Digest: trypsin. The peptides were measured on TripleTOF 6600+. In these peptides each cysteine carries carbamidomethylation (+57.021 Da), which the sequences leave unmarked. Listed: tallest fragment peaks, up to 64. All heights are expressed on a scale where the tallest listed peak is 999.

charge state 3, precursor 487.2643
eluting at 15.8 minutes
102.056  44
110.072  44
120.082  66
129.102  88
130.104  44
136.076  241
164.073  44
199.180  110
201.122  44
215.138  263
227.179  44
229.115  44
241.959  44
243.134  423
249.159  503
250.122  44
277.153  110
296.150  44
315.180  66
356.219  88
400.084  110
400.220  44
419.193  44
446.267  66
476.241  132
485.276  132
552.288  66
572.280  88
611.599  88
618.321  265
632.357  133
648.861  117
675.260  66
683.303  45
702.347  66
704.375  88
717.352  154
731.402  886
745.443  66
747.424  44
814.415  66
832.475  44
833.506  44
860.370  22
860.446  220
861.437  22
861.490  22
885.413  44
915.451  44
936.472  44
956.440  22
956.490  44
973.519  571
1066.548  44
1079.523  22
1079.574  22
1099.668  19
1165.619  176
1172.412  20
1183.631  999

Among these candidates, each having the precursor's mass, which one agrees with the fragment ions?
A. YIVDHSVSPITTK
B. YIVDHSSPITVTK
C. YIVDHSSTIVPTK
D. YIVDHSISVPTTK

Choice D, YIVDHSISVPTTK.

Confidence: almost certain, 99%
Peak annotations:
446.267 → y4
632.357 → y6
745.443 → y7
832.475 → y8
485.276 → y9 2+
1183.631 → y11
648.861 → y12 2+
277.153 → b2
915.451 → b8
129.102 → y1-H2O
1066.548 → y10-H2O
1165.619 → y11-H2O
249.159 → a2
110.072 → imm(H)
136.076 → imm(Y)